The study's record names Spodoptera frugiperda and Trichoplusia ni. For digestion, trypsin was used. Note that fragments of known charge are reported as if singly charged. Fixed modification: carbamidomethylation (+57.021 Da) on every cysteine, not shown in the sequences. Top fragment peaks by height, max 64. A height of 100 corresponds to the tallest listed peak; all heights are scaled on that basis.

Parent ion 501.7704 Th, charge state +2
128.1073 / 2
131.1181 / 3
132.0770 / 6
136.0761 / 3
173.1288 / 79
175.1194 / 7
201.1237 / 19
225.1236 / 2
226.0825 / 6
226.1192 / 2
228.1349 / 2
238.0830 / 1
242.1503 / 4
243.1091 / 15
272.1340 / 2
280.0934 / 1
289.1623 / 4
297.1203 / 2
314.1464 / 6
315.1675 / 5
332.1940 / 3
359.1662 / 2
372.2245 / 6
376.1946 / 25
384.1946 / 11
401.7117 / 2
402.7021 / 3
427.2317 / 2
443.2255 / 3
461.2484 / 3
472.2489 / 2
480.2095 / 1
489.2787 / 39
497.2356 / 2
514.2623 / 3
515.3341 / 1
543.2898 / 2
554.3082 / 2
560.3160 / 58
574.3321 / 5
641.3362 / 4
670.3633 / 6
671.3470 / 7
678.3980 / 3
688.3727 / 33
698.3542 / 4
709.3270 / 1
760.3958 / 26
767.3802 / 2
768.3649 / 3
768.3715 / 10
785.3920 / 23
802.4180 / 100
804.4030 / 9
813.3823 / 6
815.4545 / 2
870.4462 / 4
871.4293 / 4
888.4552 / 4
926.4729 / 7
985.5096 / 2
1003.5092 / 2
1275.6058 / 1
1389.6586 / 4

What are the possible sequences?
1. SINQALSNR [99%]

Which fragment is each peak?
173.1288 is a_2+, 175.1194 is y_1+, 201.1237 is b_2+, 228.1349 is internal IN, 243.1091 is internal NQ, 272.1340 is y_2-NH3+, 289.1623 is y_2+, 314.1464 is internal NQA, 315.1675 is b_3+, 359.1662 is y_3-NH3+, 376.1946 is y_3+, 401.7117 is y_7++, 427.2317 is internal INQA, 443.2255 is b_4+, 472.2489 is y_4-NH3+, 489.2787 is y_4+, 497.2356 is b_5-NH3+, 514.2623 is b_5+, 543.2898 is y_5-NH3+, 560.3160 is y_5+, 670.3633 is y_6-H2O+, 671.3470 is y_6-NH3+, 688.3727 is y_6+, 785.3920 is y_7-NH3+, 802.4180 is y_7+

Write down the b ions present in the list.
b2, b3, b4 and b5.